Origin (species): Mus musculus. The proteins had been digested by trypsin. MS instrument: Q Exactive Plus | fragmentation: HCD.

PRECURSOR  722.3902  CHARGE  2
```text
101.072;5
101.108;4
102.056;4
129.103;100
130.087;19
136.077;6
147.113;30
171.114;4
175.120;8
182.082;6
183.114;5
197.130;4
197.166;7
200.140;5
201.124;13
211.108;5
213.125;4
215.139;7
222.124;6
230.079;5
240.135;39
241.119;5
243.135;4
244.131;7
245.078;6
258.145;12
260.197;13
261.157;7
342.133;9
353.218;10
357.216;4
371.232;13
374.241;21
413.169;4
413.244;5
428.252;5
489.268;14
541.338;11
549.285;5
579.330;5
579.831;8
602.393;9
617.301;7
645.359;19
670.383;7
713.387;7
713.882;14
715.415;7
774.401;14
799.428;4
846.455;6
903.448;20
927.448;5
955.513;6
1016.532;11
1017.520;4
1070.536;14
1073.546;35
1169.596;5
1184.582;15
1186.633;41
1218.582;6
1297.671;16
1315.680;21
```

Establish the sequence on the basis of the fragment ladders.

Precursor m/z 722.3902, charge 2+, neutral mass 1442.766 Da.

Stepping through the y ions from the C-terminus, beginning from water plus a proton (19.018):
y1 147.113: +128.095 = K
y2 260.197: +113.084 = L/I
y3 374.241: +114.044 = N
y4 489.268: +115.027 = D
y ion 645.359: +156.091 = a mass that would fit R, or G + V
y ion 774.401: +129.042 = E
y ion 903.448: +129.047 = E
y ion 1016.532: +113.084 = L/I
y ion 1073.546: +57.014 = G
y ion 1186.633: +113.087 = L/I
y ion 1315.680: +129.047 = E
Last y -> MH+ (whole peptide): 128.09 = K

b series, N-terminal residue first, counted from a proton (1.007):
b2 258.145: +257.138 = a mass that would fit E + K, or R + T
b3 371.232: +113.087 = L/I
b4 428.252: +57.020 = G
b5 541.338: +113.086 = L/I
b6 670.383: +129.045 = E
b7 799.428: +129.045 = E
b ion 955.513: +156.085 = a mass that would fit R, or G + V
b ion 1070.536: +115.023 = D
b ion 1184.582: +114.046 = N
b ion 1297.671: +113.089 = L/I
Mass difference, last b ion to MH+ minus H2O: 128.09 = K

That gives KELGLEE[156.085]DNLK; these steps do not settle the rest. Read L as L or I.

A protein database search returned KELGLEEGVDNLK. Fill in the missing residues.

156.085 Da is GV, whose residues add up to 156.090.
The whole peptide comes to 1442.762 Da, against 1442.766 measured.

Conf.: 99%
Fragment annotation: 101.108: a1; 102.056: Imm-E; 129.103: y1-H2O; 130.087: y1-NH3; 147.113: y1; 171.114: internal LG; 215.139: internal EL-CO; 230.079: internal DN; 240.135: b2-H2O; 241.119: b2-NH3; 243.135: internal EL; 258.145: b2; 260.197: y2; 353.218: b3-H2O; 357.216: y3-NH3; 371.232: b3; 374.241: y3; 413.244: internal ELGL; 428.252: b4; 489.268: y4; 541.338: b5; 645.359: y6; 670.383: b6; 713.387: precursor-H2O^2; 713.882: precursor-NH3^2; 774.401: y7; 799.428: b7; 903.448: y8; 955.513: b9; 1016.532: y9; 1070.536: b10; 1073.546: y10; 1169.596: y11-NH3; 1184.582: b11; 1186.633: y11; 1297.671: b12; 1315.680: y12